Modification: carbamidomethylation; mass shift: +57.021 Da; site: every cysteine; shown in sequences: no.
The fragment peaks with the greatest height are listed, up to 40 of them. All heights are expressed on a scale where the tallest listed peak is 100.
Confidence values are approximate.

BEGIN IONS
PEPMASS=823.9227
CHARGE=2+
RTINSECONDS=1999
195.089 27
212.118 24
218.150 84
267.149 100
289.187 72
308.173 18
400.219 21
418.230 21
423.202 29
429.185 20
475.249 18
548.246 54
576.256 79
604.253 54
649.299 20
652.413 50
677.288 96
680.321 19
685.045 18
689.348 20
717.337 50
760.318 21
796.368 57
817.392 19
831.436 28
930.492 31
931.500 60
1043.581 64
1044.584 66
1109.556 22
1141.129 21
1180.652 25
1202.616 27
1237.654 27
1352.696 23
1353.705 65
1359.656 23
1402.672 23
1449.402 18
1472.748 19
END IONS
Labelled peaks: 218.150: y2 +AK | 289.187: y3 +A | 418.230: y4 +E | 831.436: y7 +RQE | 1043.581: y9 +LV | 1180.652: y10 +H | 1352.696: y12 +DG | 604.253: b5 | 717.337: b6 +L | 400.219: y4-H2O | 267.149: a2 | 576.256: a5 | 308.173: internal GHL | 423.202: internal DGHL | 1044.584: y9 13C
First choice: FFDGHLVRQEEAAK (prob. 99%)
Modifications: none
Precursor error: +5.8 ppm
Backbone bonds with an ion: 8 of 13
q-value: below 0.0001
Protein match: Centrosomal protein of 97 kDa (LMXM_29_3640, E9B1D8)
Neutral mass: 1645.831 Da

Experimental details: Sample species: Leishmania mexicana MHOM/GT/2001/U1103. Sample details: strain: MHOM/GT/2001/U1103 Cas9 T7; material: flagellar skeletons (axonemes) of promastigotes; genotype: parental (Cas9 T7); extract: detergent- and salt-insoluble flagellar skeleton fraction. Enzyme used for proteolysis: trypsin. Precursors were fragmented using HCD; instrument: Q Exactive.